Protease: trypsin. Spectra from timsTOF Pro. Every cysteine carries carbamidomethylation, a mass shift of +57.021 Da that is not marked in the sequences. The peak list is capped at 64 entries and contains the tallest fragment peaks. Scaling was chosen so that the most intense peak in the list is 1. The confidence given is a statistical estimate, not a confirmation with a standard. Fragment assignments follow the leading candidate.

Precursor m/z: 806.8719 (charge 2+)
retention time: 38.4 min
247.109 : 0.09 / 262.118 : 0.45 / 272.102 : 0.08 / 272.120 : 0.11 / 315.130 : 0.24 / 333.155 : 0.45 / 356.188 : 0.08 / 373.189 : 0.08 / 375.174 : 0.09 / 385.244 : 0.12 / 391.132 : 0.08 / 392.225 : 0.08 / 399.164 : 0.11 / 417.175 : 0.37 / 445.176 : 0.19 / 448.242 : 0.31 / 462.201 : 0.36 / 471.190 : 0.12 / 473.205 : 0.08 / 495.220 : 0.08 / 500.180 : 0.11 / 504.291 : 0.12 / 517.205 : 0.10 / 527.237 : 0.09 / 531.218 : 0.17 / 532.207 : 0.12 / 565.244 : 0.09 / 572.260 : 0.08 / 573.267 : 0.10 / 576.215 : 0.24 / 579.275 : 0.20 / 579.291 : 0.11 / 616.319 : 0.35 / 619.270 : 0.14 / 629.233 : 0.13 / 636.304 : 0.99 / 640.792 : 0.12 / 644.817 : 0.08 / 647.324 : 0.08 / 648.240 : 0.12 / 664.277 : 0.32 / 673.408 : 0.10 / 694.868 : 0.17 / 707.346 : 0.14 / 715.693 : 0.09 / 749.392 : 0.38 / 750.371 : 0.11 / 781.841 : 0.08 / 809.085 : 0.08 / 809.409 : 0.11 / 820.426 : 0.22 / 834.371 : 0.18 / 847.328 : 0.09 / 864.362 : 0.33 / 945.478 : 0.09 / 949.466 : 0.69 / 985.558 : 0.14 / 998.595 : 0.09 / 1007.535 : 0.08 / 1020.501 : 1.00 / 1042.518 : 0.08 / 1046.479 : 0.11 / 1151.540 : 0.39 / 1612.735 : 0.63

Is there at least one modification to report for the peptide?
Nope.

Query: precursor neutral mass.
By the relation M = (m/z − 1.00728) × 2, M is 1611.729 Da.

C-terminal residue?
That is lysine (K).

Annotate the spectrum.
y4 = 448.242 | y5 = 579.275 | y6 = 636.304 | y7 = 749.392 | y8 = 820.426 | y9 = 949.466 | y10 = 1020.501 | y11 = 1151.540 | y12²⁺ = 640.792 | b2 = 262.118 | b3 = 333.155 | b4 = 462.201 | b6 = 664.277 | b8 = 864.362 | y6-NH3 = 619.270 | b4-NH3 = 445.176 | b5-NH3 = 576.215 | b8-NH3 = 847.328 | prec = 1612.735 | NAE internal = 315.130 | ALGM internal = 373.189

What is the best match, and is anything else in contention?
FNAEMAEALGMSDVK
Certainty: 99%

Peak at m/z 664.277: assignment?
Peak at m/z 664.277, assigned b6: the first 6 residues (FNAEMA), charge 1+.